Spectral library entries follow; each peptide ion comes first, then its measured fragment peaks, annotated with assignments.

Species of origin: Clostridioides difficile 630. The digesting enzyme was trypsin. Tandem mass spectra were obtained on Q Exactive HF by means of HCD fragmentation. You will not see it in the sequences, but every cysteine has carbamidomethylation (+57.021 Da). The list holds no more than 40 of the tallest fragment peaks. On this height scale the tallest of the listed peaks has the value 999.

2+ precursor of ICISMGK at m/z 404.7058
104.053, 51 "imm. M" | 110.071, 50 | 120.081, 353 | 129.103, 602 "y1-H2O" |
130.087, 242 "y1-NH3" | 131.118, 556 | 133.043, 128 "imm. C(cam)" | 136.076, 129 |
143.118, 210 | 144.065, 43 | 147.113, 320 "y1" | 157.134, 139 |
173.128, 37 "int. IS-CO" | 183.113, 89 "int. IS-H2O" | 186.124, 209 "y2-H2O" | 189.087, 78 |
195.122, 50 | 201.123, 134 "int. IS" | 204.134, 652 "y2" | 207.112, 261 |
211.897, 90 | 217.082, 48 | 244.165, 171 | 246.128, 468 "a2" |
257.096, 175 | 274.122, 399 "b2" | 294.148, 48 | 300.216, 89 |
335.175, 460 "y3" | 343.144, 216 "int. CIS-H2O" | 361.154, 305 "int. CIS" | 422.207, 884 "y4" |
474.182, 50 | 478.269, 38 | 517.283, 36 "y5-H2O" | 535.291, 752 "y5" |
573.324, 43 | 654.394, 35 | 678.304, 45 | 695.322, 999 "y6"
ID confidence: 99%

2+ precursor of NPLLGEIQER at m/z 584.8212
110.072, 94 | 120.081, 122 | 129.103, 216 | 130.087, 67 |
136.076, 192 | 147.113, 112 | 170.060, 22 | 175.119, 173 "y1" |
182.082, 29 | 183.150, 123 "int. PL-CO" | 184.108, 30 "a2" | 187.145, 23 |
195.077, 101 "b2-NH3" | 199.181, 32 | 201.123, 29 | 211.144, 92 "int. PL" |
211.877, 53 | 212.103, 191 "b2" | 234.124, 31 | 244.165, 46 |
266.151, 80 | 291.134, 97 | 307.177, 107 "b3-H2O" | 308.160, 275 "b3-NH3" |
325.188, 333 "b3" | 432.219, 50 "y3" | 493.225, 50 | 527.799, 23 "y9++" |
545.304, 153 "y4" | 553.289, 27 | 567.308, 28 | 567.793, 25 |
568.300, 31 | 674.351, 84 "y5" | 714.348, 27 "y6-NH3" | 731.369, 999 "y6" |
834.447, 23 | 844.453, 714 "y7" | 957.542, 186 "y8" | 958.531, 57
ID confidence: 99%

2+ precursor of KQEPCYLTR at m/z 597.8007
101.072, 40 "imm. Q" | 129.103, 521 | 130.087, 33 | 133.044, 35 "imm. C(cam)" |
136.076, 41 "imm. Y" | 147.113, 45 | 175.120, 103 "y1" | 195.113, 54 |
205.098, 49 | 213.123, 52 | 222.124, 77 | 239.150, 97 "b2-H2O" |
240.134, 148 "b2-NH3" | 257.161, 82 "b2" | 258.109, 50 "int. QE" | 276.166, 34 "y2" |
280.112, 55 | 291.166, 114 | 308.106, 32 | 351.168, 35 |
368.193, 72 "b3-H2O" | 369.179, 54 "b3-NH3" | 386.204, 103 "b3" | 395.139, 39 |
405.204, 70 "y6++" | 421.157, 40 "int. PCY" | 552.312, 38 "y4" | 589.289, 49 "p-NH3++" |
624.734, 42 | 676.305, 33 | 712.346, 51 "y5" | 792.373, 41 "y6-NH3" |
809.398, 999 "y6" | 868.432, 31 | 920.434, 58 "y7-H2O" | 921.416, 33 "y7-NH3" |
938.440, 451 "y7" | 1048.493, 29 "y8-H2O" | 1049.472, 125 "y8-NH3" | 1066.500, 322 "y8"
ID confidence: 99%

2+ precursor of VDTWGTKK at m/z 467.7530
129.066, 61 | 129.103, 680 "y1-H2O" | 130.087, 145 "y1-NH3" | 143.118, 107 |
147.113, 149 "y1" | 159.092, 257 "imm. W" | 169.097, 372 | 175.119, 79 |
187.108, 472 "a2" | 190.089, 36 | 197.129, 77 | 210.797, 88 |
215.103, 577 "b2" | 217.082, 64 "int. DT" | 230.150, 131 "int. TK" | 260.140, 192 "int. TW-CO" |
269.162, 113 "int. GTK-H2O" | 275.207, 174 "y2" | 287.171, 74 "int. GTK" | 288.135, 131 "int. TW" |
316.151, 103 "b3" | 345.155, 65 "int. TWG" | 351.699, 69 "y6-H2O++" | 360.707, 127 "y6++" |
376.255, 110 "y3" | 408.209, 119 | 415.204, 95 | 415.267, 180 "y4-H2O" |
418.221, 106 "y7++" | 433.277, 712 "y4" | 446.202, 56 "int. TWGT" | 456.227, 35 |
458.747, 79 "p-H2O++" | 561.227, 34 | 601.352, 54 "y5-H2O" | 619.356, 553 "y5" |
702.393, 93 "y6-H2O" | 720.405, 857 "y6" | 817.423, 309 "y7-H2O" | 835.431, 999 "y7"
ID confidence: 99%

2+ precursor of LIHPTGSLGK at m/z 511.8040
110.072, 999 "imm. H" | 120.082, 54 | 129.103, 172 "y1-H2O" | 130.087, 94 "y1-NH3" |
136.076, 59 | 147.113, 93 "y1" | 166.061, 39 | 186.124, 60 "y2-H2O" |
187.144, 98 | 199.181, 172 "a2" | 204.134, 131 "y2" | 210.205, 42 |
235.119, 161 "int. HP" | 251.150, 67 "int. IH" | 279.145, 50 | 317.219, 65 "y3" |
320.245, 45 | 325.151, 40 | 330.189, 75 "y7++" | 343.161, 62 "int. PTGS" |
346.224, 190 "b3-H2O" | 364.234, 402 "b3" | 389.714, 169 "y8-H2O++" | 398.720, 361 "y8++" |
420.225, 32 | 428.251, 39 | 438.235, 50 | 456.248, 46 "int. PTGSL" |
461.273, 79 "y5" | 531.278, 44 | 544.309, 45 "y6-H2O" | 562.319, 130 "y6" |
593.302, 34 | 641.366, 94 "y7-H2O" | 659.373, 995 "y7" | 688.377, 31 "b7-H2O" |
706.392, 34 "b7" | 778.424, 74 "y8-H2O" | 796.435, 87 "y8" | 808.387, 42
ID confidence: 99%